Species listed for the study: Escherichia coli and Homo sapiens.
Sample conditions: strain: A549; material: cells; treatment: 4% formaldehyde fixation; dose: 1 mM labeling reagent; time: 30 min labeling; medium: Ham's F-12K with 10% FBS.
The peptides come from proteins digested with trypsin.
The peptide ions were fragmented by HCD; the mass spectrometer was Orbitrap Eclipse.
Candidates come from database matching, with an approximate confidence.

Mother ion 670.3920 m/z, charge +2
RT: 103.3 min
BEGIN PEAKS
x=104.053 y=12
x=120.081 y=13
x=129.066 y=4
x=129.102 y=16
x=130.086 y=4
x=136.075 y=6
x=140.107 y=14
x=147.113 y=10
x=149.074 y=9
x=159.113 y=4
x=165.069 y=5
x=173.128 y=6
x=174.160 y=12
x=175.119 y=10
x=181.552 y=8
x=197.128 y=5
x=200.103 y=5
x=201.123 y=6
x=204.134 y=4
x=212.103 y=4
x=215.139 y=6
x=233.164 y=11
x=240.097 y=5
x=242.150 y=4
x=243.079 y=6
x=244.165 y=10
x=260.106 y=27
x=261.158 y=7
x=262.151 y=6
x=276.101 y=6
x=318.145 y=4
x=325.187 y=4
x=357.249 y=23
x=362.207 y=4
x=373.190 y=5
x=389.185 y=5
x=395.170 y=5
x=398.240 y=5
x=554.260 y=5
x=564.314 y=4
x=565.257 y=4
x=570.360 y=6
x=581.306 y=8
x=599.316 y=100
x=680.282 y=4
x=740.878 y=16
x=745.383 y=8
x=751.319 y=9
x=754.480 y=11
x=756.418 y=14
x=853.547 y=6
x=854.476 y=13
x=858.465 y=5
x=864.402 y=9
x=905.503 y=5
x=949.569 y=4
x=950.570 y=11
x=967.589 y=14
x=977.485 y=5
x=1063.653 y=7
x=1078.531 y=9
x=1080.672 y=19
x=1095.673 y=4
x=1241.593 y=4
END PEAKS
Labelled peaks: 260.106 -> b2 | 357.249 -> y3 | 1080.672 -> y9 | 129.102 -> y1-H2O | 967.589 -> y8 | 104.053 -> imm(M) | 754.480 -> y6 | 950.570 -> y8-NH3 | 147.113 -> y1 | 1063.653 -> y9-NH3 | 243.079 -> b2-NH3 | 570.360 -> y5 | 853.547 -> y7 | 398.240 -> int NVK[Propionyl] | 373.190 -> b3 | 130.086 -> y1-NH3
Candidates: {"MQLNVK[Propionyl]NVPLK": "high, 90%"}
Modifications: propionylation on K6; Precursor error: +0.1 ppm; Bonds covered: 7 of 10; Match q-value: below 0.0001; Neutral mass: 1338.769 Da